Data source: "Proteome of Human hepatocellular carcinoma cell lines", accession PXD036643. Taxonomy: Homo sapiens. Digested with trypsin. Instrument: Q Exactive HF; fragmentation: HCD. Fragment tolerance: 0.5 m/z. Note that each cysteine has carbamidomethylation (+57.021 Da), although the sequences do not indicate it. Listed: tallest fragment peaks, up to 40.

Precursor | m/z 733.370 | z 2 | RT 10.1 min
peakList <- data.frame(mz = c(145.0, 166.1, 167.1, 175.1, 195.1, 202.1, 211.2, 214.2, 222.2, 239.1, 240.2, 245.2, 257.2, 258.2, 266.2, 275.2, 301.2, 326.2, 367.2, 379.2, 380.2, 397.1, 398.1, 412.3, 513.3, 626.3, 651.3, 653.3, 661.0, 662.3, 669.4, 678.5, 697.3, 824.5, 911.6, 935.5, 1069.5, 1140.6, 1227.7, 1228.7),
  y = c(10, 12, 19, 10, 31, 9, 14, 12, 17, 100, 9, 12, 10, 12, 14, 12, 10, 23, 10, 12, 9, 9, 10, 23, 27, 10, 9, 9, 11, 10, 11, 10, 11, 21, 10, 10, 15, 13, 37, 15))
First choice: THSAGTSPTITHQK
Reliability: 0.99
Molecular formula: C61H100N20O22
Monoisotopic mass: 1464.7321 Da
Intensity explained: 58%
Backbone bonds with an ion: 9 of 13
Precursor neutral mass: 1464.725 Da
Order not shown by the fragments: T1-H2, G5-T6, P8-T9, Q13-K14
Annotated peaks: 211.2: a(2), 239.1: b(2), 257.2: y(2)-H2O, 258.2: y(2)-NH3, 275.2: y(2), 326.2: b(3), 379.2: b(4)-H2O, 397.1: b(4), 412.3: y(3), 513.3: y(4), 626.3: y(5), 824.5: y(7), 911.6: y(8), 935.5: b(10)-H2O, 1069.5: y(10), 1140.6: y(11), 1227.7: y(12), 1228.7: y(12) 13C